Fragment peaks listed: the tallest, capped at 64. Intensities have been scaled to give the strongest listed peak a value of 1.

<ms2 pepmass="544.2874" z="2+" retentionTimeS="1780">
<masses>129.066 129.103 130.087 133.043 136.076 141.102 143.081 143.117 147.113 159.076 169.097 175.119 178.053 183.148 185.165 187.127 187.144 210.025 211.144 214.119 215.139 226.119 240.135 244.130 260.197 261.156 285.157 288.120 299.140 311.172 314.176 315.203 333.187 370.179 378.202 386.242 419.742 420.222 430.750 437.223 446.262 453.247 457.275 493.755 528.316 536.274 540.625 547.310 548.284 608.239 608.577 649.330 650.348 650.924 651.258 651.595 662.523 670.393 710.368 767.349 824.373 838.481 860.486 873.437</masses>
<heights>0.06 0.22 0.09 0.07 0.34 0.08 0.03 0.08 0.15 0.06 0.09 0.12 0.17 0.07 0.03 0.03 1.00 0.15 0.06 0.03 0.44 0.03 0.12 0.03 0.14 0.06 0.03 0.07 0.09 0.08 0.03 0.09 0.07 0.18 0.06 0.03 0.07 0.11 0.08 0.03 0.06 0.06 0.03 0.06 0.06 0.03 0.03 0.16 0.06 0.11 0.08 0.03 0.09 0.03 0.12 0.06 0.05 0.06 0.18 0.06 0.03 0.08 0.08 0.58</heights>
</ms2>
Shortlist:
1) TLYYTGELK (99%)
PTMs: none
Calculated mass: 1086.5597 Da
Precursor error: +0.5 ppm
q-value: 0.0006
Protein match: NADH dehydrogenase [ubiquinone] 1 alpha subcomplex subunit 12 (ndufa12, Q54MV7)
Protein positions: 22-30
Neutral mass: 1086.560 Da
Order not fixed by the main ion series: T1-L2, G6-E7
Assigned peaks: 187.144 = a(2), 873.437 = y(7), 215.139 = b(2), 136.076 = imm(Y), 129.103 = y(1)-18, 710.368 = y(6), 547.310 = y(5), 147.113 = y(1), 260.197 = y(2), 130.087 = y(1)-17, 288.120 = internal TGE, 159.076 = internal TG, 446.262 = y(4), 378.202 = b(3), 437.223 = y(7)^2

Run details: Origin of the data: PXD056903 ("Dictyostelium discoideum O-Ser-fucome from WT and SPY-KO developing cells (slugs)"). The sample under study is from Dictyostelium discoideum. Conditions of this sample: strain: AX3; genotype: wild type; treatment: immunoprecipitation with anti-O-Ser-fucose antibody; extract: anti-FOS immunoprecipitate. The protein sample was treated with trypsin for digestion. MS2 spectra: HCD, acquired on Q Exactive Plus.